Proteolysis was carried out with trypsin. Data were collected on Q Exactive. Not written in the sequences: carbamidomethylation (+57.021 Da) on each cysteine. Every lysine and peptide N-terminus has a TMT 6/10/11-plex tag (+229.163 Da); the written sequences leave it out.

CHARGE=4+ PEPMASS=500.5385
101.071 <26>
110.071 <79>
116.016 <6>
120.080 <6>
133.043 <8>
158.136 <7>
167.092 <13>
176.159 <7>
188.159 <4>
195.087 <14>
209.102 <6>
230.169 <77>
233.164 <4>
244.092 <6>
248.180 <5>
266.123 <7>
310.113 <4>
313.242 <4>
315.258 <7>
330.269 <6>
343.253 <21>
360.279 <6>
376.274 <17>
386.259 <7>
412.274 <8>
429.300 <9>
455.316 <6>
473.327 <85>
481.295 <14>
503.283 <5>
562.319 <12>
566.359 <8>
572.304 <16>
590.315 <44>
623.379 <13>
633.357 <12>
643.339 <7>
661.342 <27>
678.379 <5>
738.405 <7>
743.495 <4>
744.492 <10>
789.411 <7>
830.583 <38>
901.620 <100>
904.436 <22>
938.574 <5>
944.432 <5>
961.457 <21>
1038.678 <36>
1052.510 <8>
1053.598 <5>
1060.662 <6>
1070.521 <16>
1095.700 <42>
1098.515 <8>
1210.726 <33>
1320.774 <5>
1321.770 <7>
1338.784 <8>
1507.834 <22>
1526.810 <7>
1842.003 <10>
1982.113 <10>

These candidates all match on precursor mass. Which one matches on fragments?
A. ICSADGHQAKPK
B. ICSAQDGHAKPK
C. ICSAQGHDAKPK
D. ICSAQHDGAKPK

Final answer: B, ICSAQDGHAKPK. Match counts for b and y ions: 11 for A, 16 for B, 13 for C and 13 for D.

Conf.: 99%
Peaks accounted for:
376.274 y1
473.327 y2
830.583 y3
901.620 y4
1038.678 y5
1095.700 y6
1210.726 y7
1338.784 y8
343.253 b1
503.283 b2
590.315 b3
789.411 b5
904.436 b6
961.457 b7
1098.515 b8
1526.810 b10
455.316 y2-H2O
1320.774 y8-H2O
572.304 b3-H2O
643.339 b4-H2O
944.432 b7-NH3
315.258 a1
562.319 a3
1070.521 a8
167.092 internal GH-CO
195.087 internal GH
209.102 internal HA
244.092 internal QD
266.123 internal GHA
310.113 internal DGH
429.300 internal AK
566.359 internal HAK
623.379 internal GHAK
101.071 Q immonium
110.071 H immonium
133.043 C(cam) immonium
230.169 tag ion
1321.770 y8-H2O iso1